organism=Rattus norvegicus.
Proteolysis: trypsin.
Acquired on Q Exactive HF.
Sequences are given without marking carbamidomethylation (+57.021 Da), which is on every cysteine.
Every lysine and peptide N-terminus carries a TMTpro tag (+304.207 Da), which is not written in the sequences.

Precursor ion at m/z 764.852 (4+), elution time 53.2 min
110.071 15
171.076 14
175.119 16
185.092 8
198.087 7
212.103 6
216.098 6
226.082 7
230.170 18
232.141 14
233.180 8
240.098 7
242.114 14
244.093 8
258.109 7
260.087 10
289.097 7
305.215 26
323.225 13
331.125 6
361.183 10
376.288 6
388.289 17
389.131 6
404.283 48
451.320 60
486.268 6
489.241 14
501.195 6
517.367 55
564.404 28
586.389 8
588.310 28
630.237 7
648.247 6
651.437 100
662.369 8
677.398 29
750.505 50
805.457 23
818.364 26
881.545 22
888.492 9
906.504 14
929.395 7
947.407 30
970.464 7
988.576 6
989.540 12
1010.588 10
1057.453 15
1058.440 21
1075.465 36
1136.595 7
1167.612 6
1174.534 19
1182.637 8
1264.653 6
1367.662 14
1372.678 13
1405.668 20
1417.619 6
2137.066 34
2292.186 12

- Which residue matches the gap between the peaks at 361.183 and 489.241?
  For a gap of 128.058, the match is glutamine (Q), with residue mass 128.059.

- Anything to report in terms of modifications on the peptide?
  Nope.

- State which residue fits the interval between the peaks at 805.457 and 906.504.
  Subtraction gives 101.047, which matches the residue mass of threonine (T) (101.048).

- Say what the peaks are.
  175.12 y1 +R | 232.14 y2 +G | 361.18 y3 +E | 489.24 y4 +Q | 588.31 y5 +V | 818.36 y7 +DD | 947.41 y8 +E | 1075.47 y9 +Q | 1174.53 y10 +V | 1417.62 y12 +NE | 404.28 b1 +V | 517.37 b2 +L | 677.40 b3 +C | 805.46 b4 +Q | 906.50 b5 +T | 1136.60 b7 +TE | 1264.65 b8 +Q | 929.40 y8-H2O | 1057.45 y9-H2O | 1058.44 y9-NH3 | 888.49 b5-H2O | 989.54 b6-H2O | 376.29 a1 | 198.09 internal SQ-H2O | 216.10 internal SQ | 226.08 internal NE-H2O | 240.10 internal EQ-H2O | 244.09 internal NE | 258.11 internal EQ | 289.10 internal CQ | 305.22 tag ion

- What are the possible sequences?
  VLCQTTEQCSQNEVQEDDVQEGR [0.99]

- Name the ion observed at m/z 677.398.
  That's b3 at m/z 677.398, in other words the first 3 residues (VLC), charge 1+.

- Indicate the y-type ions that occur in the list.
  y1, y2, y3, y4, y5, y7, y8, y9, y10 and y12.

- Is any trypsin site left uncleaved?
  Missed cleavages: none.